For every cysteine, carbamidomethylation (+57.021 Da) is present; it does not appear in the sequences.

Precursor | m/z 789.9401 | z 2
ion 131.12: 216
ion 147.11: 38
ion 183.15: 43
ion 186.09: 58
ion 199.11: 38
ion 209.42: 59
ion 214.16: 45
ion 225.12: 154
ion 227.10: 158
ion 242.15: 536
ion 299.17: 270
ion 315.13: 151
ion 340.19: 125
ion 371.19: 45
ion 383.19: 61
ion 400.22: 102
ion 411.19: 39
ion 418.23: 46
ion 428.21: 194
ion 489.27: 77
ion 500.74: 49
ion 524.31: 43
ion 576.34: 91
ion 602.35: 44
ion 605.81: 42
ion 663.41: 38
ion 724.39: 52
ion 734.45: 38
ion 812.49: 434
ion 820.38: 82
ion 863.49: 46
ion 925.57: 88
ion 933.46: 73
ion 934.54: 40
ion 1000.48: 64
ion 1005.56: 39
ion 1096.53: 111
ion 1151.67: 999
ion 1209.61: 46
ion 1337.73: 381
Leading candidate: IQGEPELPLLAEAAK (0.99)
Mods: none
Monoisotopic mass: 1577.8665 Da
Precursor error: -0.5 ppm
Explained intensity: 80%
Bond coverage: 9 of 14
Organism: Synechocystis sp.
Precursor neutral mass: 1577.866 Da
Stretches of unproven order: I1-Q2, P5-E6, P8-L9, E12-A14
Assigned peaks: 147.11 = y1 | 186.09 = int. QG | 199.11 = int. EP-28 | 214.16 = a2 | 225.12 = b2-17 | 227.10 = int. EP | 242.15 = b2 | 299.17 = b3 | 315.13 = int. QGE | 340.19 = int. PEL | 400.22 = y4-18 | 411.19 = b4-17 | 418.23 = y4 | 428.21 = b4 | 489.27 = y5 | 524.31 = int. PLLAE | 576.34 = y11^2 | 602.35 = y6 | 663.41 = int. PELPLL | 724.39 = y14-18^2 | 812.49 = y8 | 925.57 = y9 | 1151.67 = y11 | 1337.73 = y13

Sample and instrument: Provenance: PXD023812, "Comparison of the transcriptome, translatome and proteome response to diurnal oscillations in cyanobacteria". The sample derives from Synechocystis sp. PCC 6803 substr. GT-I. Experimental condition: strain: PCC 6803 substrain GT-I; material: cells; medium: BG-11; setting: turbidostat photobioreactor, artificial day-night light regime, 7% CO2. enzyme=trypsin. These are HCD spectra acquired on Q Exactive HF.